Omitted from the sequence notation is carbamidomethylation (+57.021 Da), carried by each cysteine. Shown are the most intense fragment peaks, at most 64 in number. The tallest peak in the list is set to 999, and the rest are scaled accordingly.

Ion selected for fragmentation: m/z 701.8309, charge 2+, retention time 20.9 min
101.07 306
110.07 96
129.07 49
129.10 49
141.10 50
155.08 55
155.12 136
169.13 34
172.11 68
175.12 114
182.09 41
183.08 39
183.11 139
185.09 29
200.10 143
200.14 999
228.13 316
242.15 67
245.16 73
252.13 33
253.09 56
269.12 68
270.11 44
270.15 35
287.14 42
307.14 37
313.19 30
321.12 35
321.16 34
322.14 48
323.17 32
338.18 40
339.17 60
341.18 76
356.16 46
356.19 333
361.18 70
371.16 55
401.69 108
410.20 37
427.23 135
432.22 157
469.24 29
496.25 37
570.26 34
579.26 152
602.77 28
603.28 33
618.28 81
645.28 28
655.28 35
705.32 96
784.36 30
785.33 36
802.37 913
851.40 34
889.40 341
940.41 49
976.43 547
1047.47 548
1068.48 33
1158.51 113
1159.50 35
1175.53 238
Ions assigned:
mz,ion
101.07,imm. Q
129.07,internal AG
172.11,internal QA-CO
175.12,y1
185.09,internal SP
200.10,internal QA
200.14,a2
228.13,b2
242.15,internal IQ
287.14,y2-NH3
313.19,internal IQA
338.18,b3-H2O
339.17,b3-NH3
356.19,b3
361.18,y3
371.16,internal PSGE
401.69,y8^2+
410.20,b4-NH3
427.23,b4
432.22,y4
496.25,b5-H2O
579.26,y12-H2O^2+
618.28,y6
705.32,y7
784.36,y8-H2O
785.33,y8-NH3
802.37,y8
889.40,y9
976.43,y10
1047.47,y11
1158.51,y12-NH3
1175.53,y12
Rank 1: NIQASSPSGEAGER (prob. 99%)
Mods: none | Molecular formula: C55H91N19O24 | Calculated mass: 1401.6484 Da | Precursor error: -0.8 ppm | Backbone bonds with an ion: 10 of 13 | From protein: 2-oxoglutarate dehydrogenase complex component E1 (OGDHL, A0A671Y055) | Protein's organism: Sparus aurata | Observed mass: 1401.647 Da | Order taken from the database: N1-I2, G9-E10, G12-E13

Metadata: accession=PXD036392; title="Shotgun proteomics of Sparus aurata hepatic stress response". The sample is from Sparus aurata. The sample: material: liver; trial: net handling; time: 45 days. Enzyme used for proteolysis: trypsin. Instrument: Q Exactive.